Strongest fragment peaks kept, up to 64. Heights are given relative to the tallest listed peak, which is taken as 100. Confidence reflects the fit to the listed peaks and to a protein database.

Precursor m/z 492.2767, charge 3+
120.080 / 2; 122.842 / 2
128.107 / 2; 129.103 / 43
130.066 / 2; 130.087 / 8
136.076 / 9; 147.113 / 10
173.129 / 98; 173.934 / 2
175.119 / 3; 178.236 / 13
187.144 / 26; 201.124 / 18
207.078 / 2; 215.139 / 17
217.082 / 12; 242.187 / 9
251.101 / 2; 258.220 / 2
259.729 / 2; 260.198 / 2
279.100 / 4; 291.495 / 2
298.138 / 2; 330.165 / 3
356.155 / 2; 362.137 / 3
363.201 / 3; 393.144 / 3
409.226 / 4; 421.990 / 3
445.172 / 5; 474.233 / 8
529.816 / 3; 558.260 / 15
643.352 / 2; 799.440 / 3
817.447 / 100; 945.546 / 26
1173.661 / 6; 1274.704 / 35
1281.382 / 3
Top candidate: TVTDIKPEW(diox)LLK
Assignment confidence: 85%
PTMs: dioxidation on W9
Chemical formula: C68H111N15O21
Theoretical neutral mass: 1473.8079 Da
Mass error: +0.3 ppm
Share of listed intensity explained: 82%
Bond coverage: 8 of 11
Measured neutral mass: 1473.808 Da
Residues whose order the peaks leave open: T1-V2, P7-W9
Peak assignments:
120.080 / 2 [none]; 122.842 / 2 [none]
128.107 / 2 [none]; 129.103 / 43 [y1-H2O]
130.066 / 2 [none]; 130.087 / 8 [y1-NH3]
136.076 / 9 [none]; 147.113 / 10 [y1]
173.129 / 98 [a2]; 173.934 / 2 [none]
175.119 / 3 [none]; 178.236 / 13 [none]
187.144 / 26 [y3++]; 201.124 / 18 [b2]
207.078 / 2 [none]; 215.139 / 17 [none]
217.082 / 12 [TD internal]; 242.187 / 9 [y2-H2O]
251.101 / 2 [none]; 258.220 / 2 [none]
259.729 / 2 [none]; 260.198 / 2 [y2]
279.100 / 4 [none]; 291.495 / 2 [none]
298.138 / 2 [none]; 330.165 / 3 [TDI internal]
356.155 / 2 [none]; 362.137 / 3 [none]
363.201 / 3 [none]; 393.144 / 3 [none]
409.226 / 4 [y6++]; 421.990 / 3 [none]
445.172 / 5 [PEW(diox) internal]; 474.233 / 8 [none]
529.816 / 3 [y8++]; 558.260 / 15 [PEW(diox)L internal]
643.352 / 2 [none]; 799.440 / 3 [y6-H2O]
817.447 / 100 [y6]; 945.546 / 26 [y7]
1173.661 / 6 [y9]; 1274.704 / 35 [y10]
1281.382 / 3 [none]

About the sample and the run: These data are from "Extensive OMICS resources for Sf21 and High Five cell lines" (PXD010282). The study covers Spodoptera frugiperda and Trichoplusia ni. Cleaved with trypsin. Charge deconvolution was applied to those fragments whose charge was readable.